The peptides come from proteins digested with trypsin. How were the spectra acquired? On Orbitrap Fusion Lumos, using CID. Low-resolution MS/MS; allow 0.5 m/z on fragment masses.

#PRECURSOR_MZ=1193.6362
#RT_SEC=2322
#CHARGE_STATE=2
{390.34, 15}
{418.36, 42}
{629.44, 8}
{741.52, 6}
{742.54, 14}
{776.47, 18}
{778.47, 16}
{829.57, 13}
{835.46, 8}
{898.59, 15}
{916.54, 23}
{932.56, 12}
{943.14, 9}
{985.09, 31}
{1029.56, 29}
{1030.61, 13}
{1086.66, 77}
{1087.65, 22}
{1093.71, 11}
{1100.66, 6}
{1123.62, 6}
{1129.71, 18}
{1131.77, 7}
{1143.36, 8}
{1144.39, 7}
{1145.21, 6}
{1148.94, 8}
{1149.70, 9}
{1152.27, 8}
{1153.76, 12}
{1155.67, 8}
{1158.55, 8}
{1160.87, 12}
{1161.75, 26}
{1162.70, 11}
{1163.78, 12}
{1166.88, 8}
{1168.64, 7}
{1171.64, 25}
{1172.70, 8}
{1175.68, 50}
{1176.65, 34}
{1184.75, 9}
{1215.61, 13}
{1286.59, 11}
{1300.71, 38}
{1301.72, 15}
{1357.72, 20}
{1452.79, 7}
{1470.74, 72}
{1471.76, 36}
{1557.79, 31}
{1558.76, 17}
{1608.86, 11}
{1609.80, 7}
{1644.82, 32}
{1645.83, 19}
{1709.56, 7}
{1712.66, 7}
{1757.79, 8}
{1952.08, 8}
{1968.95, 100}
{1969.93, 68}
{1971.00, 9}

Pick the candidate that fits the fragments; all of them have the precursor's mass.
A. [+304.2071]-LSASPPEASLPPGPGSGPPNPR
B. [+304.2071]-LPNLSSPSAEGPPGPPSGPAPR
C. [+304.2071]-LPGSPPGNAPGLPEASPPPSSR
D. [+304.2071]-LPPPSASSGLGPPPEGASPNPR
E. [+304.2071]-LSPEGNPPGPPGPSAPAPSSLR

Candidate B, [+304.2071]-LPNLSSPSAEGPPGPPSGPAPR.

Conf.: 0.99
Labelled peaks: [(390.34, "a1"), (418.36, "b1"), (629.44, "b3"), (742.54, "b4"), (778.47, "y8"), (829.57, "b5"), (835.46, "y9"), (898.59, "b6-H2O"), (916.54, "b6"), (932.56, "y10"), (985.09, "y21 2+"), (1029.56, "y11"), (1030.61, "y11 13C"), (1086.66, "y12"), (1087.65, "y12 13C"), (1100.66, "b8"), (1153.76, "b9-H2O"), (1171.64, "b9"), (1172.70, "b9 13C"), (1184.75, "precursor-H2O 2+"), (1215.61, "y13"), (1286.59, "y14"), (1300.71, "b10"), (1301.72, "b10 13C"), (1357.72, "b11"), (1452.79, "y16-H2O"), (1470.74, "y16"), (1471.76, "y16 13C"), (1557.79, "y17"), (1558.76, "y17 13C"), (1608.86, "b14"), (1609.80, "b14 13C"), (1644.82, "y18"), (1645.83, "y18 13C"), (1757.79, "y19"), (1968.95, "y21"), (1969.93, "y21 13C")]